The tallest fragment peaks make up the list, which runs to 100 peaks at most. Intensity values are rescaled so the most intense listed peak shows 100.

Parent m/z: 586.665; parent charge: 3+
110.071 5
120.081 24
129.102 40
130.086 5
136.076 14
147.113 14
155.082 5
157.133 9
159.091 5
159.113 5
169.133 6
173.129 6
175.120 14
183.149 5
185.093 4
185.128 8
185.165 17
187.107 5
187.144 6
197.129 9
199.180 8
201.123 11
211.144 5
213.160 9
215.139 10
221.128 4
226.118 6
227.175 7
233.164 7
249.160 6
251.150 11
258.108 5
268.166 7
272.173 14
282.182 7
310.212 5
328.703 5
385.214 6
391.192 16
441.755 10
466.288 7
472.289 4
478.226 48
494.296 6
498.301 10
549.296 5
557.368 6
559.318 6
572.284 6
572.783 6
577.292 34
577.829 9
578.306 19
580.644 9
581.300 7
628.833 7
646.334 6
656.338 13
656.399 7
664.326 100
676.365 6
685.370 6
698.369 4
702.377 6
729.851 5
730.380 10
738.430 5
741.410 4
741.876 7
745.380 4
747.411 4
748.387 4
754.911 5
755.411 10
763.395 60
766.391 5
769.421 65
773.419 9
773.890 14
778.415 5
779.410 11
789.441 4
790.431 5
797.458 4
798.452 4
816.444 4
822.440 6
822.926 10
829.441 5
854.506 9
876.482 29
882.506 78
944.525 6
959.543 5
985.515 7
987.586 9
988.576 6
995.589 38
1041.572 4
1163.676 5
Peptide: VRIGDDLILVSVSSER
Probability correct: 98%
Mods: none | Calculated mass: 1756.9683 Da | Bond coverage: 9 of 15 | Neutral mass: 1756.973 Da
Assigned peaks:
| m/z | ion |
|---|---|
| 175.12 | y1 |
| 391.19 | y3 |
| 478.23 | y4 |
| 577.29 | y5 |
| 664.33 | y6 |
| 763.40 | y7 |
| 876.48 | y8 |
| 656.34 | b6 |
| 769.42 | b7 |
| 385.21 | b7²⁺ |
| 882.51 | b8 |
| 441.76 | b8²⁺ |
| 995.59 | b9 |
| 498.30 | b9²⁺ |
| 745.38 | y7-H2O |
| 120.08 | b2-NH3²⁺ |
| 1163.68 | b11-H2O |
| 854.51 | a8 |
| 159.11 | internal-VS-CO |
| 185.17 | internal-LV-CO |
| 187.11 | internal-VS |
| 199.18 | internal-LI-CO |
| 213.16 | internal-LV |
| 227.18 | internal-LI |

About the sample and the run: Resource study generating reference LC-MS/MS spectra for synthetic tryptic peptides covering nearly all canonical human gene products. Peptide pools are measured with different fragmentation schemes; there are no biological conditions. The sample: run type: standard. Fragmentation used: HCD. Source: synthetic peptides.